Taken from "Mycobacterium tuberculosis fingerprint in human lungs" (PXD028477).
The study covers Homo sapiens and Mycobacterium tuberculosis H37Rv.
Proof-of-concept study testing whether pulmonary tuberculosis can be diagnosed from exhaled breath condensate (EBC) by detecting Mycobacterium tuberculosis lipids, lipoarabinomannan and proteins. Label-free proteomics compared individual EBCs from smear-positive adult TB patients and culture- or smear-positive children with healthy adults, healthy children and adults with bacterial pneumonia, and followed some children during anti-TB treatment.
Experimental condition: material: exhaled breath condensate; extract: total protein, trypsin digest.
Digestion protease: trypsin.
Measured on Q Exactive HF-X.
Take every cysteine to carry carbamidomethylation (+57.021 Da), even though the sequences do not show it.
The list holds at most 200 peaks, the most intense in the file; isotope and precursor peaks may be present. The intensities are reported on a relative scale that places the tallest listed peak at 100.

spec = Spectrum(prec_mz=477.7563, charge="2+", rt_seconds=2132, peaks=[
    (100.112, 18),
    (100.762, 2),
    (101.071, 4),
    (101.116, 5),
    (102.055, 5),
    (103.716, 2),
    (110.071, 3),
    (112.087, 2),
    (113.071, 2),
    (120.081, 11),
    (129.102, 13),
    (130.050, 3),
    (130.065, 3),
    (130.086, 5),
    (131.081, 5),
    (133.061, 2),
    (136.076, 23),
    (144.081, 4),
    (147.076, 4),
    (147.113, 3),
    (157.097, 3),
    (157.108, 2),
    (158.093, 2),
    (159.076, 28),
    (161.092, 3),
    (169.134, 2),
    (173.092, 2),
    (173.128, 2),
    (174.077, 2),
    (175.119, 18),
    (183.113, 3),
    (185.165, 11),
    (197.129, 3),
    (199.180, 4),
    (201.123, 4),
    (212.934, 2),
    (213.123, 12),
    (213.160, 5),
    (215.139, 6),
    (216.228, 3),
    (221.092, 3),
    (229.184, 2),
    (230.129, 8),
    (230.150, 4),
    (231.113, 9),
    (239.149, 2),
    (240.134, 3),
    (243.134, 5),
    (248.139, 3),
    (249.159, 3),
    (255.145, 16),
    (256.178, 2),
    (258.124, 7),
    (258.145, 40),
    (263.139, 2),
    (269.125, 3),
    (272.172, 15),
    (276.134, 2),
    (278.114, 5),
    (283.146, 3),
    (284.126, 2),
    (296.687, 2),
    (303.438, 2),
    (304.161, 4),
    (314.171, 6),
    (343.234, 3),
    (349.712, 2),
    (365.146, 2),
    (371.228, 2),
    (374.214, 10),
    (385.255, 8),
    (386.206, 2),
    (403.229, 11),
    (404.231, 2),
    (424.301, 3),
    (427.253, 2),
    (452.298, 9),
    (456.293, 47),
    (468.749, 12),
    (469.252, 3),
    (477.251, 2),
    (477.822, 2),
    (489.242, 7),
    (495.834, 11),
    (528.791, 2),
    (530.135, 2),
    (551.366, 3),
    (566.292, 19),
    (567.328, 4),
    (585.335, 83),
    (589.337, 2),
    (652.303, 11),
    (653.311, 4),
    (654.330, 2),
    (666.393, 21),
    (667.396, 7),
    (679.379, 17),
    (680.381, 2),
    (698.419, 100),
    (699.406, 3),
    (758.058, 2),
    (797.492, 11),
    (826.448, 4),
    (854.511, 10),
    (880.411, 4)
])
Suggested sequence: QFLYVER
Assignment confidence: 99%
Alternative assignments: -
Mods: none
Precursor error: +1.0 ppm
Bonds covered: 6 of 6
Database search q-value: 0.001
Protein: Uncharacterized protein Rv0647c (Rv0647c, P9WQI1)
Protein positions: 444-450
Order not shown by the fragments: none
Peak labels:
a_1	101.071
immonium E	102.055
immonium R-17	112.087
immonium F	120.081
immonium Y	136.076
y_1-18	157.108
y_1-17	158.093
y_1	175.119
a_2	248.139
b_2-18	258.124
b_2	276.134
y_2	304.161
y_3-17	386.206
y_3	403.229
y_3 isotope	404.231
precursor-18^2+	468.749
precursor-18^2+ isotope	469.252
y_4	566.292
y_5	679.379
y_5 isotope	680.381
y_6	826.448
Probable co-eluting peptide: TGVIEALPR/2 at m/z 478.28, with b_2 159.076, b_3 258.145, y_2 272.172, b_4 371.228, y_3 385.255, y_4 456.293, y_5 585.335, y_6 698.419, y_7 797.492, y_8 854.511